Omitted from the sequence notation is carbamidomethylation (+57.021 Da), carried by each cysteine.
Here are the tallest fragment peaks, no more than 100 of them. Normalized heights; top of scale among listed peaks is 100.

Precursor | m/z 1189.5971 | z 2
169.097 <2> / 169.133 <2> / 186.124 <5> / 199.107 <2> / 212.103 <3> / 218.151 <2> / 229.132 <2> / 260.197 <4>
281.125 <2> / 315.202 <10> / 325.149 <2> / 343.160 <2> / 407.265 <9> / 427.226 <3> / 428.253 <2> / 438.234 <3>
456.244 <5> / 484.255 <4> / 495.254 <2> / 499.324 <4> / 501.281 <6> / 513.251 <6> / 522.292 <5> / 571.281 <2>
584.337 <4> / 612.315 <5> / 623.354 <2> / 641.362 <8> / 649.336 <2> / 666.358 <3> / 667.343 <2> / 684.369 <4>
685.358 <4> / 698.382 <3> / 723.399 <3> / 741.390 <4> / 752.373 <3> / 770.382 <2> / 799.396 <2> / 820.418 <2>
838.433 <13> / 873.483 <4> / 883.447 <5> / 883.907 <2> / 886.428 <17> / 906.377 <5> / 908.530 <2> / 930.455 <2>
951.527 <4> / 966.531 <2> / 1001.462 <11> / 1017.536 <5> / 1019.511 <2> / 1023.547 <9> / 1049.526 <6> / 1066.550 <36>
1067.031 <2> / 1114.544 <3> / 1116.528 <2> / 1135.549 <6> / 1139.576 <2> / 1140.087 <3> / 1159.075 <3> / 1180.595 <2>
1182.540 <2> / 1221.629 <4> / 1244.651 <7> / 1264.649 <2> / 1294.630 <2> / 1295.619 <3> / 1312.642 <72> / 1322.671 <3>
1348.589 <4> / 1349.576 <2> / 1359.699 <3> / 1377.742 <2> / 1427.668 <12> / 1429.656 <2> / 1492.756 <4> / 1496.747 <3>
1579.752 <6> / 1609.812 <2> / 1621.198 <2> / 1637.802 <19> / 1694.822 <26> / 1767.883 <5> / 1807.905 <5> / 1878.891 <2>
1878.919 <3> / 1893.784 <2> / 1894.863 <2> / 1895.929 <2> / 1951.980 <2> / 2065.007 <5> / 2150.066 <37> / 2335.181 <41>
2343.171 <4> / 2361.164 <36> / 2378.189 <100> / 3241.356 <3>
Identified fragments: prec (2378.19), y11 (1312.64), y20 (2150.07), b11 (1066.55), y15 (1694.82), y14 (1637.80), y7 (886.43), b9 (838.43), y12 (1427.67), y8 (1001.46), y3 (407.27), b11-NH3 (1049.53), internal PTGSL (456.24), y4 (522.29), y16 (1807.91), b5 (484.26), b7 (684.37), y5 (685.36), b15 (1492.76), b10 (951.53), y2 (260.20), b8 (741.39), b4 (427.23), y21++ iso1 (1140.09), y11-NH3 (1295.62), y9 (1114.54), b7-H2O (666.36), b2-NH3 (212.10), internal PTGS (343.16), y18 (1951.98), b7-NH3 (667.34), b21++ (1116.53), prec-H2O++ (1180.60), b2 (229.13), y21++ (1139.58), y20-NH3++ (1067.03), b9-H2O (820.42), y6 (799.40), b6 (571.28), y11-H2O (1294.63), b14 (1377.74), b13 (1264.65), internal PT (199.11)
Top candidate: [Carbamyl]-GKPTGSLGPIDPTIDSNYDFLK, 0.80

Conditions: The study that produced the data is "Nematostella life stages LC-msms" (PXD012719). The biological source of the sample is Nematostella vectensis. Digestion was done with trypsin. These spectra were measured on Q Exactive. Fragment m/z values are singly charged equivalents where a charge could be assigned, and as recorded otherwise.